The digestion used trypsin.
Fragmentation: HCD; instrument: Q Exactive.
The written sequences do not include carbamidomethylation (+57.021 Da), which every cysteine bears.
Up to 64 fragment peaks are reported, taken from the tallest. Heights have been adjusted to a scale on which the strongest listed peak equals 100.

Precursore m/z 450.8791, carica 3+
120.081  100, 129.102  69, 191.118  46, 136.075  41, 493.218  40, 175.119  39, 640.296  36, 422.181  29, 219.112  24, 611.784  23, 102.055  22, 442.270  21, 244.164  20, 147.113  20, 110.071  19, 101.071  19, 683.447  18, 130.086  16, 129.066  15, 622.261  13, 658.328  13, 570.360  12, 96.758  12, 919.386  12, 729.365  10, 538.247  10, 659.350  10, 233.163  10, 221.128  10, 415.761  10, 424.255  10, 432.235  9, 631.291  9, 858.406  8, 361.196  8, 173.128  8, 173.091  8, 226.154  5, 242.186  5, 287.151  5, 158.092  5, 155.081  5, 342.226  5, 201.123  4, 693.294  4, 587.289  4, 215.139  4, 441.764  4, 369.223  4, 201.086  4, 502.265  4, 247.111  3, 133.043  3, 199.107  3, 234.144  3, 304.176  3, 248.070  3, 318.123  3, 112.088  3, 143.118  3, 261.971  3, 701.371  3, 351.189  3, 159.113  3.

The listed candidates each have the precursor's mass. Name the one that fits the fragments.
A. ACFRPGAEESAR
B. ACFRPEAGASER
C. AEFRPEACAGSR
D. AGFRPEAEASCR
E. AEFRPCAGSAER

Answer: D
Matched fragment ions of the b and y series: 2 for A, 2 for B, 3 for C, 15 for D and 3 for E.

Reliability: 99%
Identified fragments:
| m/z | ion |
|---|---|
| 175.119 | y1 +R |
| 422.181 | y3 +SC |
| 493.218 | y4 +A |
| 247.111 | y4(2+) |
| 622.261 | y5 +E |
| 693.294 | y6 +A |
| 919.386 | y8 +PE |
| 538.247 | y9(2+) +R |
| 611.784 | y10(2+) +F |
| 640.296 | y11(2+) +G |
| 129.066 | b2 +AG |
| 432.235 | b4 +FR |
| 658.328 | b6 +PE |
| 729.365 | b7 +A |
| 858.406 | b8 +E |
| 158.092 | y1-17 |
| 318.123 | y2-17 |
| 631.291 | y11-18(2+) |
| 101.071 | a2 |
| 701.371 | a7 |
| 173.091 | int. EA-28 |
| 201.086 | int. EA |
| 248.070 | int. SC |
| 304.176 | int. FR |
| 361.196 | int. GFR |
| 102.055 | imm E |
| 112.088 | imm R-17 |
| 120.081 | imm F |
| 133.043 | imm C(cam) |